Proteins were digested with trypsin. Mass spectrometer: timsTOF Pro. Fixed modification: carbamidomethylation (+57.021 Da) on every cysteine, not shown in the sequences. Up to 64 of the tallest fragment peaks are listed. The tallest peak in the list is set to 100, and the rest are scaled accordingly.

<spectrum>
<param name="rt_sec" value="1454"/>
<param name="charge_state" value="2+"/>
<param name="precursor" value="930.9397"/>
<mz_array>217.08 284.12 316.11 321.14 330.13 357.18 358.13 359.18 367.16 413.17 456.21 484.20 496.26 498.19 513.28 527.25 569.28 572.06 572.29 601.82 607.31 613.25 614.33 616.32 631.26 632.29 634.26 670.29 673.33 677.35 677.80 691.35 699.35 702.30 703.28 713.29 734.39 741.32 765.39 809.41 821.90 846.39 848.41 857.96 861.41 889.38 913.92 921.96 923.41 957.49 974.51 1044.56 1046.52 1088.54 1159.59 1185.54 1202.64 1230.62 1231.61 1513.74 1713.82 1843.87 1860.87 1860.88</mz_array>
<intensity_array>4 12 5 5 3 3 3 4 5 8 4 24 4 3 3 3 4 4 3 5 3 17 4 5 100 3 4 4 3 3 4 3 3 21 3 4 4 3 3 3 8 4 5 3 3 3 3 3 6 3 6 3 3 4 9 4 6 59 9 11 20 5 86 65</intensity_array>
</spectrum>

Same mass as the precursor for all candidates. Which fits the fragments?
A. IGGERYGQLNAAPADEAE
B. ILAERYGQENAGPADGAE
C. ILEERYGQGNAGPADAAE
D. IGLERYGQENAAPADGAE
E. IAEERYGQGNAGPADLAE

A fits best.

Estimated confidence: 99%
Annotated peaks:
y6+: 631.26
precursor+: 1860.87
b12+: 1230.62
internal PADEA: 484.20
y7+: 702.30
b17+: 1713.82
y6-H2O+: 613.25
internal PAD: 284.12
b15+: 1513.74
b11+: 1159.59
b16++: 821.90
internal PADE: 413.17
b9+: 974.51
b17-H2O++: 848.41
b10+: 1088.54
y12+: 1185.54
b4+: 357.18
b5+: 513.28
b14-NH3++: 691.35
b8+: 861.41
y3-H2O+: 330.13
b12-NH3++: 607.31
b9-NH3+: 957.49